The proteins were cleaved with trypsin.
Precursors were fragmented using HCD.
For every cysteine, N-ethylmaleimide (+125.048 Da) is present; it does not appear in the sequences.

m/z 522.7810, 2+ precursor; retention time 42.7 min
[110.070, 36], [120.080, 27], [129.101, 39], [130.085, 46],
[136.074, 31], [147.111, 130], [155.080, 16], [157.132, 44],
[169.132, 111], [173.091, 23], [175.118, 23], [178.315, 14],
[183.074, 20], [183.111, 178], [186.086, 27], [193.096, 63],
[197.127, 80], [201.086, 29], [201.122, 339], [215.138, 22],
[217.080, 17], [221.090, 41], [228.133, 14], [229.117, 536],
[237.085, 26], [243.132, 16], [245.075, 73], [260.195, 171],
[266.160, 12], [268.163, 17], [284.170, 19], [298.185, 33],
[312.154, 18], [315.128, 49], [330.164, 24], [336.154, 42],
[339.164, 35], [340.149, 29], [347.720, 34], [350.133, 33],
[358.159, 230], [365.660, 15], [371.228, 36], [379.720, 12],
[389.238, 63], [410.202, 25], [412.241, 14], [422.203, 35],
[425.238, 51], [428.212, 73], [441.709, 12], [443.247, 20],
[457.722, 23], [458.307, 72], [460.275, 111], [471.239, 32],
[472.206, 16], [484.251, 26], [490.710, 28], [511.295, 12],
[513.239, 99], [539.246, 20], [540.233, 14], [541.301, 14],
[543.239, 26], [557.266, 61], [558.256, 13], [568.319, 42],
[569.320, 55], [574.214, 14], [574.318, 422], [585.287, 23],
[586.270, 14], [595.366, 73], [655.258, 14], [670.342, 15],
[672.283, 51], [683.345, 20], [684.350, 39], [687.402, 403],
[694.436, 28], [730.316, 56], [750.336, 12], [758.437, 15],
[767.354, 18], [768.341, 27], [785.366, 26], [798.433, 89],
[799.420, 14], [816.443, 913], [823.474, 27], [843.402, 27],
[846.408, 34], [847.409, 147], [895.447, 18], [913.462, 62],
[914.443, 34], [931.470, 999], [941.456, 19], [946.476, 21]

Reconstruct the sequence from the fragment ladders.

A precursor at m/z 522.7810 with charge 2+ means a neutral mass of 1043.547 Da.

y series from the C-terminal end, starting value H2O + H+ (19.018):
y1 147.111: +128.093 = K
y2 260.195: +113.084 = L/I
y3 389.238: +129.043 = E
y4 460.275: +71.037 = A
y5 574.318: +114.043 = N
y6 687.402: +113.084 = L/I
y7 816.443: +129.041 = E
y8 931.470: +115.027 = D
Going from the last y ion to the whole peptide (MH+): 113.08 = L/I

b fragments, read from the N-terminus, starting with one proton (1.007):
b2 229.117: +228.110 = a gap, perhaps D + L/I, or E + V, or M + P
b3 358.159: +129.042 = E
b4 471.239: +113.080 = L/I
b5 585.287: +114.048 = N
b7 785.366: +200.079 = a gap, perhaps A + E
Whole peptide (MH+, less water) minus the last b ion: 241.18 = a gap, perhaps K + L/I

This spectrum was matched to LDELNAEIK, which has a computed mass of 1043.550 Da. The mass differences alone cannot distinguish L from I.

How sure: 99%
Labelled peaks: 129.101 is y1-H2O, 130.085 is y1-NH3, 147.111 is y1, 173.091 is AE-CO internal, 183.074 is AE-H2O internal, 186.086 is NA internal, 201.086 is AE internal, 201.122 is a2, 215.138 is EL-CO internal, 217.080 is DE-CO internal, 228.133 is LN internal, 229.117 is b2, 243.132 is EL internal, 245.075 is DE internal, 260.195 is y2, 315.128 is NAE internal, 330.164 is a3, 340.149 is b3-H2O, 358.159 is b3, 371.228 is y3-H2O, 389.238 is y3, 428.212 is ELNA internal, 443.247 is y4-NH3, 457.722 is y8-NH3 2+, 460.275 is y4, 471.239 is b4, 574.318 is y5, 585.287 is b5, 687.402 is y6, 767.354 is b7-H2O, 768.341 is b7-NH3, 785.366 is b7, 798.433 is y7-H2O, 799.420 is y7-NH3, 816.443 is y7, 913.462 is y8-H2O, 914.443 is y8-NH3, 931.470 is y8